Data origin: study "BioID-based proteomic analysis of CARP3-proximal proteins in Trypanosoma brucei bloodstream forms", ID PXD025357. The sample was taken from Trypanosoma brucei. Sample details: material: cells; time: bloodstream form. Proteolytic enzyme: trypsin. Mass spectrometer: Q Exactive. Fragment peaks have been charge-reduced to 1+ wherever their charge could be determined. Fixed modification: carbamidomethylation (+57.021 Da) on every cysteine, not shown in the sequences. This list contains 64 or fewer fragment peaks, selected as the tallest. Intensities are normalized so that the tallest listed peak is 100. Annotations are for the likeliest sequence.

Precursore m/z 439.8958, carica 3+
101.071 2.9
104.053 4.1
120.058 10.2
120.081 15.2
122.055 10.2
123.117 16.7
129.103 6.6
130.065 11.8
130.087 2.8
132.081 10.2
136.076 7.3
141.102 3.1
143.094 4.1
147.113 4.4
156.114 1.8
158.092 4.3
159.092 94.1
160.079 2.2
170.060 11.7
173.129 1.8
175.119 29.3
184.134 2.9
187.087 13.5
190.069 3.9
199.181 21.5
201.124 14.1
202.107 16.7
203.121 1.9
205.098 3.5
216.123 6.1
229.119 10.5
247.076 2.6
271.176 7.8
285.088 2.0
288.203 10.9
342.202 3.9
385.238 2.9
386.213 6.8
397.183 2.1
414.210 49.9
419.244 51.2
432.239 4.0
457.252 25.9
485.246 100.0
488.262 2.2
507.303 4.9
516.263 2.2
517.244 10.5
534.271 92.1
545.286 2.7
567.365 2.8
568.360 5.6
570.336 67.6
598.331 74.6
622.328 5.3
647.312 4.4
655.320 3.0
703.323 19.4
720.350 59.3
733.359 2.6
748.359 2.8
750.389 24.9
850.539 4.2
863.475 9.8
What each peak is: 175.119 is y1, 288.203 is y2, 419.244 is y3, 534.271 is y4, 720.350 is y5, 414.210 is b4, 485.246 is b5, 598.331 is b6, 158.092 is y1-NH3, 271.176 is y2-NH3, 516.263 is y4-H2O, 517.244 is y4-NH3, 703.323 is y5-NH3, 397.183 is b4-NH3, 386.213 is a4, 457.252 is a5, 570.336 is a6, 247.076 is internal-N(+0.98)M, 104.053 is immonium M, 159.092 is immonium W
Proposed sequence: RGAEALWN(+0.98)MLR
Estimated confidence: confident
Elemental formula: C57H92N18O16S
Error: -0.3 ppm
Share of listed intensity explained: 70%
Bonds covered: 7 of 10
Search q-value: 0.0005
Protein: Acetyl-CoA carboxylase, putative (Tb08.10K10.720, Q57YR7)
Protein positions: 772-782
Organism: Trypanosoma brucei
Neutral mass: 1316.666 Da
Order taken from the database: R1-E4